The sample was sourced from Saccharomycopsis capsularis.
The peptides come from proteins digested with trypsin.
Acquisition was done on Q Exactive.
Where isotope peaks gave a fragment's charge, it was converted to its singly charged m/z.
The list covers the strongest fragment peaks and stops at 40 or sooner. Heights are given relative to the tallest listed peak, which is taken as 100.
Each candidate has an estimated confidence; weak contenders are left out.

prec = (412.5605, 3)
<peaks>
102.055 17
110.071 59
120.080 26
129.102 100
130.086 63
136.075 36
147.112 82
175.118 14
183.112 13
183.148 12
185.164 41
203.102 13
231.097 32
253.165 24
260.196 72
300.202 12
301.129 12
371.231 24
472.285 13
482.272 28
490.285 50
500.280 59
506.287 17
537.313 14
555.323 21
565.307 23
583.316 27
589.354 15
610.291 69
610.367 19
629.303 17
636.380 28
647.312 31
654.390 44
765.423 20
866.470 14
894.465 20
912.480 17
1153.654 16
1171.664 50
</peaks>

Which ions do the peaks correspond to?
147.11,y1+
260.20,y2+
490.29,y4+
589.35,y5+
500.28,b4+
647.31,b5+
129.10,y1-H2O+
130.09,y1-NH3+
371.23,y3-H2O+
253.17,b2-NH3+
482.27,b4-H2O+
583.32,b5-CH4SO+
629.30,b5-H2O+
912.48,b8-CH4SO+
472.29,a4+
102.06,immonium E

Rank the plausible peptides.
1) IRETM[+15.9949]VTELK, confident

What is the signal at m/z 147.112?
You are looking at y1+ at m/z 147.112, which corresponds to the last residue (K), charge 1+.

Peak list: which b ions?
b4 and b5.

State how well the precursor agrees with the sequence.
With a calculated m/z of 412.5603, the error comes to +0.4 ppm.